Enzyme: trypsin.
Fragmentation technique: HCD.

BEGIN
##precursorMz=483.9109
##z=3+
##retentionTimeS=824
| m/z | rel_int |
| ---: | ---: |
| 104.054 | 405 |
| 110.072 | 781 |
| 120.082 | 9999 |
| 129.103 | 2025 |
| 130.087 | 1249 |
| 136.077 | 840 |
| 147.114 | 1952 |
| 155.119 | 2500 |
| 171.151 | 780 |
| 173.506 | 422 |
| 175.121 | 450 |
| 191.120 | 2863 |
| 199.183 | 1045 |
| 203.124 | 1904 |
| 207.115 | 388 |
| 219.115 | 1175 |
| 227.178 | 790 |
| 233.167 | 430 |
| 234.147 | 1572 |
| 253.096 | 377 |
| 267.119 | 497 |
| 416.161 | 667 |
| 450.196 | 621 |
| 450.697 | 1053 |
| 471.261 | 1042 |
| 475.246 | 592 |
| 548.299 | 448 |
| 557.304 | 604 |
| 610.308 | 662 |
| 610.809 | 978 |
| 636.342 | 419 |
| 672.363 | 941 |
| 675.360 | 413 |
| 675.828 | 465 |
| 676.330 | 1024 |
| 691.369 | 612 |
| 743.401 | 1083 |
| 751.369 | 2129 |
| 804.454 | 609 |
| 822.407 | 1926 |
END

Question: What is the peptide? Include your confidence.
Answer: VMYDHLETNISK
Conf.: 0.99

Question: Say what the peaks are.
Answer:
104.05 immonium M
110.07 immonium H
129.10 y1-H2O
130.09 y1-NH3
136.08 immonium Y
147.11 y1
203.12 a2
234.15 y2
416.16 internal YDH
471.26 y8++
610.31 y10++
610.81 y10++ M+1
675.83 y11++
691.37 y6
804.45 y7

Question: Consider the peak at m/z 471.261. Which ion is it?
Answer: At m/z 471.261: y8++, corresponding to the last 8 residues (HLETNISK), charge 2+.

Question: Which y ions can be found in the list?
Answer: y1, y2, y6, y7, y8, y10 and y11.

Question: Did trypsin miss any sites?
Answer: It has none.

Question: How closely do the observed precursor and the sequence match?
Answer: Theory gives m/z 483.9063; the error is then +9.6 ppm.